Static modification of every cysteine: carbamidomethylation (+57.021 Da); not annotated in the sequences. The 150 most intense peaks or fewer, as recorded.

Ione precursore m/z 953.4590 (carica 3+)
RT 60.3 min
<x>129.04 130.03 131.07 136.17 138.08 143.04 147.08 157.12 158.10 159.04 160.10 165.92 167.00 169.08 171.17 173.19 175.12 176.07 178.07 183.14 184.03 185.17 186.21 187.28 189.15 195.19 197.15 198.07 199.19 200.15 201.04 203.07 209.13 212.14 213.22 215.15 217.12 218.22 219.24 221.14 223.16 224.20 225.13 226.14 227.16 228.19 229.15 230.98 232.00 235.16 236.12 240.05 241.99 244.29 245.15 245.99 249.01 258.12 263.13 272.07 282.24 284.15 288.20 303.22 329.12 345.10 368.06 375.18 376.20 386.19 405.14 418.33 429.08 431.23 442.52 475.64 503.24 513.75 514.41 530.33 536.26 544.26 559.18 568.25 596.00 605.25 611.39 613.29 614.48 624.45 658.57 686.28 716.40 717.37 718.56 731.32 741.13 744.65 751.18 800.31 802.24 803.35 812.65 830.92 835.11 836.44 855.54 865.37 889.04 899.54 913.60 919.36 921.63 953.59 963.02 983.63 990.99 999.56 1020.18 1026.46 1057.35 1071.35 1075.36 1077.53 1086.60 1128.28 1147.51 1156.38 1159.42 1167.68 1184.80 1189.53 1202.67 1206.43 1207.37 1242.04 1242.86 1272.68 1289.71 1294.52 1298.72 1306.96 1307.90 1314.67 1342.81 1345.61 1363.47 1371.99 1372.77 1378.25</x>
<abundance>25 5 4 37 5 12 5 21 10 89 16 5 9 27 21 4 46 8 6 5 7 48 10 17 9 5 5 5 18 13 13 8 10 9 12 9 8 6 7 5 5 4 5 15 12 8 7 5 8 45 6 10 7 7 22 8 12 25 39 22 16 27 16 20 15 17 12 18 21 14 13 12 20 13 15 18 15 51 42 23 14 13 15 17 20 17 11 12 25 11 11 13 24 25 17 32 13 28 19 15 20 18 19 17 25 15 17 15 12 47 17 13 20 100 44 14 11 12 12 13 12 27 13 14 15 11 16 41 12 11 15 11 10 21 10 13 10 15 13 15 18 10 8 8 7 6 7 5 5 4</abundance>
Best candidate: VYLATGLTDVGRPEAEHEEADMEVAR 98%
Chemical formula: C121H192N34O44S | Theoretical neutral mass: 2857.3552 Da | Explained intensity: 18% | Bonds covered: 8 of 25 | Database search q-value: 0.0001 | Protein's organism: Mycolicibacterium smegmatis | Residues whose order the peaks leave open: V1-Y2, A4-T5, G6-L7, T8-D9, G11-E23, V24-A25
Fragment annotation: imm Y 136.17, y1-H2O 157.12, y3^2 173.19, y1 175.12, a2 235.16, b2-H2O 245.15, b2 263.13, y3 345.10, b3 376.20, b5-H2O 530.33, y5 or b6 605.25, y16^2 913.60, y17^2 963.02, y19^2 1071.35, y21^2 1156.38, y23^2 1242.04, b25^2 1342.81

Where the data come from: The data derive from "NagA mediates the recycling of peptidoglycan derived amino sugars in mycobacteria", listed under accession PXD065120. The specimen is from Mycolicibacterium smegmatis. Experimental condition: material: whole cells; medium: Middlebrook 7H9; time: mid-exponential phase (OD600 0.8); genotype: wild type. Protease for the digest: trypsin. The mass spectrometer was Orbitrap Fusion. Low-resolution MS/MS; allow 0.5 m/z on fragment masses.